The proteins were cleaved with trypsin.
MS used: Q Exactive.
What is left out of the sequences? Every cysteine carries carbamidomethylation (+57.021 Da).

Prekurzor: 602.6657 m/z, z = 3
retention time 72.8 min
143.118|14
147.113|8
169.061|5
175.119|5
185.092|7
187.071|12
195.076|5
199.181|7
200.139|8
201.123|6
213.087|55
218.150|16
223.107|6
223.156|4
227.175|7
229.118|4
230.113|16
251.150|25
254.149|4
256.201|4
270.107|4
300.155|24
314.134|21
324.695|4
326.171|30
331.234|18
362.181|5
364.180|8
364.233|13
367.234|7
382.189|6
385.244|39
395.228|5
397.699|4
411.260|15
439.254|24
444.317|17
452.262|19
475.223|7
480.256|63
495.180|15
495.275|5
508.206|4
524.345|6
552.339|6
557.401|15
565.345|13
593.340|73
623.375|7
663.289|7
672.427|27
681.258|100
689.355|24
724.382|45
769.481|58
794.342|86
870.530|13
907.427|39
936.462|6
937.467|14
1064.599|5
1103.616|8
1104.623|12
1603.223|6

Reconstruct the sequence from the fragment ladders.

Precursor: m/z 602.6657; charge: 3+; neutral mass: 1804.975 Da.

From a start of water plus a proton (19.018), the y ions read from the C-terminal end:
y1 147.113: +128.095 = K
y2 218.150: +71.037 = A
y3 331.234: +113.084 = L/I
y4 444.317: +113.083 = L/I
y5 557.401: +113.084 = L/I
y6 672.427: +115.026 = D
y7 769.481: +97.054 = P
y8 870.530: +101.049 = T
From the final y ion to the whole peptide (MH+): 935.45 = unidentified residues

With a proton (1.007) as the starting point, the b ladder from the N-terminus reads:
b2 230.113: +229.106 = tentatively Q + T, order unknown
b4 480.256: +250.143 = tentatively H + L/I, order unknown
b5 593.340: +113.084 = L/I
b6 724.382: +131.042 = M
b8 936.462: +212.080 = tentatively D + P, order unknown

What the steps support is {229.106}{250.143}LM{212.080}TPDLLLAK; they leave the rest open. Read L as L or I.

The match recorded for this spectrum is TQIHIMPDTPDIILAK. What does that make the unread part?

- TQ: calculated 229.106, observed 229.106
- IH: calculated 250.143, observed 250.143
- PD: calculated 212.080, observed 212.080
Its calculated mass is 1804.976 Da, and the precursor gives 1804.975.

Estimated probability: 99%
Assigned peaks: y1 147.113; internal II-CO 199.181; y2-H2O 200.139; y2-NH3 201.123; b2-NH3 213.087; y2 218.150; internal IH-CO 223.156; internal II 227.175; internal DI 229.118; b2 230.113; internal IH 251.150; internal PDT 314.134; b3-NH3 326.171; y3 331.234; internal IHI 364.233; internal HIM 382.189; y7++ 385.244; internal PDII 439.254; y4 444.317; a4 452.262; b4 480.256; internal IHIM 495.275; internal PDIIL 552.339; y5 557.401; a5 565.345; b5 593.340; internal PDIILA 623.375; y6 672.427; b6 724.382; y7 769.481; y8 870.530; b8 936.462; y10-H2O 1064.599